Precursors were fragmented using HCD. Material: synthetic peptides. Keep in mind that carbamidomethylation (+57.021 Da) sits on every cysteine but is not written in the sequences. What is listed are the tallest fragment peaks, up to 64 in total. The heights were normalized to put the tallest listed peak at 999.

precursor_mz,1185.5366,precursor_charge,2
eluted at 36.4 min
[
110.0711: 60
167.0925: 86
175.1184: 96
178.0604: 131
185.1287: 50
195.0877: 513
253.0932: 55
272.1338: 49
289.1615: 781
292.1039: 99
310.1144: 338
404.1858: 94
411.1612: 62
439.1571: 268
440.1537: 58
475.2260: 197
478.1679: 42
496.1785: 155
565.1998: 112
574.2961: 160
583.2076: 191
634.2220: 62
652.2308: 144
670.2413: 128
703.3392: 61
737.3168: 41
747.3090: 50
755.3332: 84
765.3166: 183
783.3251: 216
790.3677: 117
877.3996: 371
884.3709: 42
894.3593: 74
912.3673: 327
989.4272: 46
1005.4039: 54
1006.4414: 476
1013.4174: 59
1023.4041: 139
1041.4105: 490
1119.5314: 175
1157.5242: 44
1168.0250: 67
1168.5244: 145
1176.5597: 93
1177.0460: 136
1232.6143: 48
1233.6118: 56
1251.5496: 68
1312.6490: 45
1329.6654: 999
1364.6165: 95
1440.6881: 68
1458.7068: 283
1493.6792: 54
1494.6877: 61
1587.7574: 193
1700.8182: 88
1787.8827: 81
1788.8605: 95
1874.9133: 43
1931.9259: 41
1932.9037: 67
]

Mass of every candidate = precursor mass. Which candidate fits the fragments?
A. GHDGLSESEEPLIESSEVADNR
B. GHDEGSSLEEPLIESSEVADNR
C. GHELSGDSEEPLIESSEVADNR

Answer: B, GHDEGSSLEEPLIESSEVADNR. How many b and y ions does each candidate match? 22 for A, 30 for B and 21 for C.

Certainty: confident
Peak identities:
- 110.0711: imm(H)
- 167.0925: a2
- 175.1184: y1
- 195.0877: b2
- 253.0932: internal-HD
- 272.1338: y2-NH3
- 289.1615: y2
- 292.1039: b3-H2O
- 310.1144: b3
- 404.1858: y3
- 411.1612: a4
- 439.1571: b4
- 475.2260: y4
- 478.1679: b5-H2O
- 496.1785: b5
- 565.1998: b6-H2O
- 574.2961: y5
- 583.2076: b6
- 652.2308: b7-H2O
- 670.2413: b7
- 703.3392: y6
- 755.3332: a8
- 765.3166: b8-H2O
- 783.3251: b8
- 790.3677: y7
- 877.3996: y8
- 884.3709: a9
- 894.3593: b9-H2O
- 912.3673: b9
- 989.4272: y9-NH3
- 1006.4414: y9
- 1013.4174: a10
- 1023.4041: b10-H2O
- 1041.4105: b10
- 1119.5314: y10
- 1232.6143: y11
- 1233.6118: y11 isotope
- 1251.5496: b12
- 1312.6490: y12-NH3
- 1329.6654: y12
- 1364.6165: b13
- 1440.6881: y13-H2O
- 1458.7068: y13
- 1493.6792: b14
- 1494.6877: b14 isotope
- 1587.7574: y14
- 1700.8182: y15
- 1787.8827: y16
- 1874.9133: y17
- 1931.9259: y18